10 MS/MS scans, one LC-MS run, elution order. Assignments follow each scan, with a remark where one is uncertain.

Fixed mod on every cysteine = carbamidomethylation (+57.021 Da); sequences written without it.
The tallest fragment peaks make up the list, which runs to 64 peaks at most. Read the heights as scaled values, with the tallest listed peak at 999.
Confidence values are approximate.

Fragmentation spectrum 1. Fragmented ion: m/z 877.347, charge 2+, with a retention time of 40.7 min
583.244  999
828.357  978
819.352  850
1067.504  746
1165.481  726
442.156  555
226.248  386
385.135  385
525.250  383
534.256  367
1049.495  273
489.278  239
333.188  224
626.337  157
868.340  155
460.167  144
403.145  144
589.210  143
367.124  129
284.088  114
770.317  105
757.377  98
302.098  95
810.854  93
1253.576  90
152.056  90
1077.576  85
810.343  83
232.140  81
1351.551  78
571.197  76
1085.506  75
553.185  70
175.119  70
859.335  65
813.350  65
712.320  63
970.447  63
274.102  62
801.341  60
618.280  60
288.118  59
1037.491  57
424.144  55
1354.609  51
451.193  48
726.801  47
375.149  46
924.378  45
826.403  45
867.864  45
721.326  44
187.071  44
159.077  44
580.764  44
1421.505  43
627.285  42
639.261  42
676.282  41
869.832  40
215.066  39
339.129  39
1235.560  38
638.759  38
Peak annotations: y1 +R = 175.119, y2 +G = 232.140, y3 +T = 333.188, y5 +GV = 489.278, y6 +H = 626.337, y7 +M = 757.377, y8 +S[Phospho] = 924.378, y11 +PGS = 1165.481, y11^2 = 583.244, y13 +GE = 1351.551, y13^2 = 676.282, y14^2 +T = 726.801, y15^2 +S = 770.317, b2 +[Acetyl]-GD = 215.066, b3 +S = 302.098, b4 +T = 403.145, b5 +G = 460.167, b6 +E = 589.210, b14 = 1421.505, y8-H3PO4 = 826.403, y10-H3PO4 = 970.447, y11-H3PO4 = 1067.504, y11-H3PO4^2 = 534.256, y12-H2O^2 = 638.759, y13-H3PO4 = 1253.576, y13-H3PO4^2 = 627.285, y14-H3PO4 = 1354.609, y15-H3PO4^2 = 721.326, b3-H2O = 284.088, b4-H2O = 385.135, b5-H2O = 442.156, b6-H2O = 571.197, a2 = 187.071, a3 = 274.102, a4 = 375.149, p-H3PO4^2 = 828.357, p-H2O^2 = 868.340, int TG = 159.077, int TGE = 288.118, y12-H2O^2 13C = 639.261
Candidates, best first:
- [Acetyl]-GDSTGEPGSS[Phospho]MHGVTGR	98%

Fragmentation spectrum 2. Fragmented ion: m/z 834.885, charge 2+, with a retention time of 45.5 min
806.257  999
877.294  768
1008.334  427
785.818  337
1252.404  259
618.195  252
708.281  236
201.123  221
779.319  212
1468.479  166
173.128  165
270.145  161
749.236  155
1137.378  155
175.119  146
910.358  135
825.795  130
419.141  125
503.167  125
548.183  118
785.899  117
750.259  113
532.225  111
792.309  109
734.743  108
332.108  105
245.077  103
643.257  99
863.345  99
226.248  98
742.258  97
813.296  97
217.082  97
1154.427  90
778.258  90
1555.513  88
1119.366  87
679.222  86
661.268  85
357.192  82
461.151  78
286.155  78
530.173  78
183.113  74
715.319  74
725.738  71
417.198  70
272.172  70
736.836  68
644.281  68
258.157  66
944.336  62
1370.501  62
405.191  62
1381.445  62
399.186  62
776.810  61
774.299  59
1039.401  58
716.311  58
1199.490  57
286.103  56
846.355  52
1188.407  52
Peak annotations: y11 = 1199.490, b2 +VW = 286.155, b3 +A = 357.192, a2 = 258.157, p-H3PO4^2 = 785.899
Candidates, best first:
- VWAINSDGAESPS[Phospho]KK	25%
- VWAINSDGAES[Phospho]PSKK	20%
- LSS[Phospho]MPWQNELVQR with an M+1 precursor	10%
- VWAINS[Phospho]DGAESPSKK	10%

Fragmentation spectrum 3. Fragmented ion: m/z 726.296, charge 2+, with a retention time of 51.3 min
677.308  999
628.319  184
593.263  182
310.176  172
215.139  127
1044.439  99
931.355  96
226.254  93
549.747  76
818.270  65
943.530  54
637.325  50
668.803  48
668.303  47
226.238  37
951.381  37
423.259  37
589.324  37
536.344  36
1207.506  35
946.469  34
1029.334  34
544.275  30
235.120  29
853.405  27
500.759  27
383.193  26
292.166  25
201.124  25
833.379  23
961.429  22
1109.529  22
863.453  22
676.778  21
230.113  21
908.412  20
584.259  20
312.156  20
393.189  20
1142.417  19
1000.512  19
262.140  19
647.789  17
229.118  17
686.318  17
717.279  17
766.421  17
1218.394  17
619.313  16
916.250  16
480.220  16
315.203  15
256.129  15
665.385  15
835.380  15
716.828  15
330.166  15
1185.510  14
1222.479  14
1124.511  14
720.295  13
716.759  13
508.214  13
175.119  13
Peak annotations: y2 +YK = 310.176, y3 +L = 423.259, y4 +L = 536.344, y5 +E = 665.385, y7 +S[Phospho]E = 961.429, y8^2 +H = 549.747, y9 +S = 1185.510, y9^2 = 593.263, b7 = 916.250, b8 +L = 1029.334, b9 +L = 1142.417, y2-H2O = 292.166, y7-H3PO4 = 863.453, y8-H3PO4 = 1000.512, y8-H3PO4^2 = 500.759, y9-H3PO4^2 = 544.275, y9-H2O^2 = 584.259, b3-H3PO4 = 256.129, b4-H3PO4 = 393.189, b7-H3PO4 = 818.270, b8-H3PO4 = 931.355, b9-H3PO4 = 1044.439, b10-H3PO4 = 1207.506, p-H3PO4^2 = 677.308
Candidates, best first:
- S[Phospho]VSHS[Phospho]EELLYK	98%

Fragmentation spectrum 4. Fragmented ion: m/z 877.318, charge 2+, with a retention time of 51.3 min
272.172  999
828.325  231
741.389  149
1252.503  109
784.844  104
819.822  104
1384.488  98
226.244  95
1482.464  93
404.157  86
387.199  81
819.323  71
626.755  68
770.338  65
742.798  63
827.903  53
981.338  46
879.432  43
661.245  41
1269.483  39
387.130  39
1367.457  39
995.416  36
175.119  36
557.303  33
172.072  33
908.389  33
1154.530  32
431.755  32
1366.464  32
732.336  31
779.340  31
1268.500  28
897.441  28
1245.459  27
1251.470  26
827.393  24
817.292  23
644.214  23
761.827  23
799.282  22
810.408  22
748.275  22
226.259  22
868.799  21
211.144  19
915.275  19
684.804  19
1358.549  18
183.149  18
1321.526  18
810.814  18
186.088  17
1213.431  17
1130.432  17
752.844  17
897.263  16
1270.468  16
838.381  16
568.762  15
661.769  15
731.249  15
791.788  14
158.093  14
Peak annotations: y1 +R = 175.119, y2 +P = 272.172, y3 +D = 387.199, y5 +GI = 557.303, y7 +PS = 741.389, y8 +S[Phospho] = 908.389, y9 +S = 995.416, y11 +PC = 1252.503, y11^2 = 626.755, y13^2 +YS[Phospho] = 791.788, b2 +GN = 172.072, b13 = 1482.464, y1-NH3 = 158.093, y8-H3PO4 = 810.408, y9-H3PO4 = 897.441, y11-H3PO4 = 1154.530, y12-H3PO4 = 1321.526, y13-H3PO4^2 = 742.798, b4-H3PO4 = 404.157, b6-H3PO4 = 661.245, b7-H3PO4 = 748.275, b8-H3PO4 = 915.275, b13-H3PO4 = 1384.488, p-H3PO4^2 = 828.325, p-NH3^2 = 868.799
Candidates, best first:
- GNYS[Phospho]PCSS[Phospho]PSGIDPR	99%

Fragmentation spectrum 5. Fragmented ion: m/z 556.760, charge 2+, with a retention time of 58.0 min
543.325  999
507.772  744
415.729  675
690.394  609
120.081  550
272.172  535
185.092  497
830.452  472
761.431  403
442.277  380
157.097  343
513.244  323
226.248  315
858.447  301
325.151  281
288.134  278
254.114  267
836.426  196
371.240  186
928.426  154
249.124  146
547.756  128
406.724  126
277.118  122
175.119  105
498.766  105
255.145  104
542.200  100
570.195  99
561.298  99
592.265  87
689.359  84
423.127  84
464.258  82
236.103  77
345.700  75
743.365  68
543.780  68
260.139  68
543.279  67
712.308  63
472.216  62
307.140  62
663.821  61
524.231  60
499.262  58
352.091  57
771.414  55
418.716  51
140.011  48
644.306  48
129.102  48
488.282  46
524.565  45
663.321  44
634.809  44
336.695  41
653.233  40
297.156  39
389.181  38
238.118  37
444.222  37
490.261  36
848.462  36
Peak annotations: y1 +R = 175.119, y2 +P = 272.172, y3 +V = 371.240, y4 +A = 442.277, y5 +T = 543.325, y6 +F = 690.394, y6^2 = 345.700, y7 +A = 761.431, y8 +S[Phospho] = 928.426, y9^2 +P = 513.244, b2 +SP = 185.092, b3 +S[Phospho] = 352.091, b4 +A = 423.127, b5 +F = 570.195, y2-NH3 = 255.145, y6-H2O^2 = 336.695, y8-H3PO4 = 830.452, y8-H3PO4^2 = 415.729, y9-H3PO4^2 = 464.258, b3-H3PO4 = 254.114, b4-H3PO4 = 325.151, b5-H3PO4 = 472.216, b6-H2O = 653.233, b7-H3PO4 = 644.306, b8-H3PO4 = 743.365, a2 = 157.097, a5 = 542.200, p-H3PO4^2 = 507.772, p-H2O^2 = 547.756, int FT = 249.124, imm(F) = 120.081
Candidates, best first:
- SPS[Phospho]AFTAVPR	99%

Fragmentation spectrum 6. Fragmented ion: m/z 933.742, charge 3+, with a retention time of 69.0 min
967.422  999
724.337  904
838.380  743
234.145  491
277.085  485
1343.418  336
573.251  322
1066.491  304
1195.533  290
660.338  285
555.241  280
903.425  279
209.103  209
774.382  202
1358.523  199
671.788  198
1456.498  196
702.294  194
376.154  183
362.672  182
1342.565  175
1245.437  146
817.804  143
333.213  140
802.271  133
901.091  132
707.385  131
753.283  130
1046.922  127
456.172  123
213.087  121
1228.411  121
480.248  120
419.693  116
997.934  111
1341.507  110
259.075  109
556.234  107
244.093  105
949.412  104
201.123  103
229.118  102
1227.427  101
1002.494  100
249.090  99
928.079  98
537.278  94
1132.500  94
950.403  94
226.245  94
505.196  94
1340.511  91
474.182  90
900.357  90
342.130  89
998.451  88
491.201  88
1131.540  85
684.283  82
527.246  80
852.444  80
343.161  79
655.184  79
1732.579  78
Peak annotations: y9 = 852.444, y20^2 = 1046.922, b2 +AH = 209.103, b6 = 537.278, b8 +GL = 707.385, y19-H3PO4^2 = 949.412, y20-H3PO4^2 = 997.934, b11-H3PO4 = 1002.494, p-H3PO4^3 = 901.091
Candidates, best first:
- AHGTAVGLPS[Phospho]EDDMGNSEVGHNALGAGR	45%
- AHGTAVGLPSEDDMGNS[Phospho]EVGHNALGAGR	45%
Too few site-determining ions to place the modification firmly.

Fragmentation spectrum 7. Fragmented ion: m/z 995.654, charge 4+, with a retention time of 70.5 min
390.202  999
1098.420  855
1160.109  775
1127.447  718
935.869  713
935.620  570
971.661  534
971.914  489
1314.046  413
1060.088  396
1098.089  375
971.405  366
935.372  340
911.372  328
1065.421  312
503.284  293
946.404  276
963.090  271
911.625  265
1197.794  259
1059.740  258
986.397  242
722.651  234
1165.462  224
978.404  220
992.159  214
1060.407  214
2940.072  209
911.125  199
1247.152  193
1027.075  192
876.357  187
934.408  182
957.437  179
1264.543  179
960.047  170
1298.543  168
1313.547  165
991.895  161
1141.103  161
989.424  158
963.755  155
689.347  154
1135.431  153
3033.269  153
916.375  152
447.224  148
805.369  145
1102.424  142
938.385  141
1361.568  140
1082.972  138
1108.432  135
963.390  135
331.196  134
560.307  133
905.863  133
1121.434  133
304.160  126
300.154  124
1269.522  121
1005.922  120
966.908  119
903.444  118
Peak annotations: y2 +ER = 304.160, y6 = 805.369, y7 +E = 934.408, y18^2 = 1082.972, y21^2 +EED = 1269.522, y28^3 = 1059.740, b3 +IEF = 390.202, b4 +L = 503.284, b5 +G = 560.307, b6 +E = 689.347, y11-NH3 = 1361.568, b9-H2O = 957.437
Candidates, best first:
- IEFLGENGDDAGS[Phospho]GEEDTKEANNESEEVEDKEEER	85%

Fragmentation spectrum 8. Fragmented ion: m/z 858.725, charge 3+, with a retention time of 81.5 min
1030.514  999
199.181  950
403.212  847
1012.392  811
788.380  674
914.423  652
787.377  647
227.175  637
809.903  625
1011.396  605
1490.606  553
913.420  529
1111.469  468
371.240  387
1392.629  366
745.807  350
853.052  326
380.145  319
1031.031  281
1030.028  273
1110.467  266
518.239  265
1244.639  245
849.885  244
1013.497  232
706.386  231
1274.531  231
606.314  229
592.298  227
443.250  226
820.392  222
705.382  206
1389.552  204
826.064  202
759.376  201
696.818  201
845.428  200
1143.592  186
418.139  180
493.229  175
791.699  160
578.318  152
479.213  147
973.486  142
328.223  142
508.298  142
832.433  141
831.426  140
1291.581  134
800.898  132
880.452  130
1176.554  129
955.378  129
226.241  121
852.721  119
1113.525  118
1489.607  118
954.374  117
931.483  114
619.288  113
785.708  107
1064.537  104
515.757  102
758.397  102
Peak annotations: y3 +PVR = 371.240, y4 +H = 508.298, y6 +SY = 758.397, y7 +S = 845.428, y8 +Q = 973.486, y9 +G = 1030.514, y9^2 = 515.757, y10 +I = 1143.592, y11 +T = 1244.639, y16^2 = 880.452, y19^2 +PTT = 1030.028, y20^2 +S[Phospho] = 1113.525, y21^3 +M[Oxidation] = 791.699, y20-H3PO4^2 = 1064.537, b4-H3PO4 = 418.139, p-H3PO4^3 = 826.064, p-H2O^3 = 852.721, p-NH3^3 = 853.052
Candidates, best first:
- NSM[Oxidation]S[Phospho]PTTSLESVTIGQSSYHPVR	95%

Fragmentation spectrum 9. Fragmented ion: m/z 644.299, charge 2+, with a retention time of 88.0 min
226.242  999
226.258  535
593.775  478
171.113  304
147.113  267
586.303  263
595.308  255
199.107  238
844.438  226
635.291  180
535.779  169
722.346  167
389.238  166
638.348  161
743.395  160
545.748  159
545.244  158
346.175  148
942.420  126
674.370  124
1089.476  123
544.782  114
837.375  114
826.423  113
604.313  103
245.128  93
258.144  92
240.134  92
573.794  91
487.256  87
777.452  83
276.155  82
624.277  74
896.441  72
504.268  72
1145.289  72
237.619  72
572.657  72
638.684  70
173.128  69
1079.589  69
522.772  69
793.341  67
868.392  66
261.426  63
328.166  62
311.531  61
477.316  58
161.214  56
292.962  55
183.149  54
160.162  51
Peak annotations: y1 +K = 147.113, y2 +E = 276.155, y3 +L = 389.238, y4 +D = 504.268, y6 +GL = 674.370, y8 +TS[Phospho] = 942.420, y9 +F = 1089.476, y9^2 = 545.244, y10^2 +P = 593.775, b2 +TP = 199.107, b3 +F = 346.175, y2-H2O = 258.144, y7-H3PO4 = 743.395, y8-H3PO4 = 844.438, y10-H3PO4^2 = 544.782, b3-H2O = 328.166, a2 = 171.113, p-H3PO4^2 = 595.308, p-H2O^2 = 635.291, int PF = 245.128, y9^2 13C = 545.748
Candidates, best first:
- TPFTS[Phospho]GLDLEK	90%
- TPFT[Phospho]SGLDLEK	10%
Too few site-determining ions to place the modification firmly.

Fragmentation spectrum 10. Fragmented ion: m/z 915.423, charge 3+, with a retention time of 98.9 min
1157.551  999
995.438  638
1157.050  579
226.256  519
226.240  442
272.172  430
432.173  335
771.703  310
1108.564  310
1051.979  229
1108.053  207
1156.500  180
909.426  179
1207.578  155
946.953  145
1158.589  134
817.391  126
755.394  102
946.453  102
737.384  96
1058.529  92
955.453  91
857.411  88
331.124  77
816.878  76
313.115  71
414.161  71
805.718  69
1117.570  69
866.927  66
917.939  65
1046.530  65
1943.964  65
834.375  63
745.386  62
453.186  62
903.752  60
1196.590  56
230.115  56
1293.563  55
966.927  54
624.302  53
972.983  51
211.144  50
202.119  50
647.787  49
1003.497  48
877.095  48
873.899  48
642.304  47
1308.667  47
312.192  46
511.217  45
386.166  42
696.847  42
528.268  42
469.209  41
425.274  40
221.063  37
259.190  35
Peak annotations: y2 +PR = 272.172, y3 +T[Phospho] = 453.186, y10 = 1156.500, y11 +H = 1293.563, y14^2 +PEL = 816.878, y15^2 +N = 873.899, y17^2 +GE = 966.927, y18^2 +G = 995.438, y19^2 +L = 1051.979, y21^2 +PL = 1157.050, y22^2 +T = 1207.578, b3 +DSQ = 331.124, b4 +T = 432.173, b6 +PL = 642.304, b7 +L = 755.394, y10-H3PO4 = 1058.529, y12-H3PO4 = 1308.667, y17-H3PO4^2 = 917.939, y18-H3PO4^2 = 946.453, y21-H3PO4^2 = 1108.053, y22-H3PO4^2 = 1158.589, b3-H2O = 313.115, b4-H2O = 414.161, b5-H2O = 511.217, b6-H2O = 624.302, b7-H2O = 737.384, p-H2O^3 = 909.426, int QT-CO = 202.119, int PL = 211.144, int QT = 230.115, int TPL = 312.192, int TPLL = 425.274, y18-H3PO4^2 13C = 946.953, y21-H3PO4^2 13C = 1108.564, y21^2 13C = 1157.551
Candidates, best first:
- DSQTPLLGGENPELHPSDFTGVT[Phospho]PR	95%

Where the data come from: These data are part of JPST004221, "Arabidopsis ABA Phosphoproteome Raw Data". Species: Arabidopsis thaliana. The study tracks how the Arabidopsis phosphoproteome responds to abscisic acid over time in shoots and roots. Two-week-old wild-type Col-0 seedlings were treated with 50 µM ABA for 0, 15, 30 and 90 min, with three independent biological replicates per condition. Protease used: trypsin. Mass spectrometer Q Exactive, fragmentation HCD.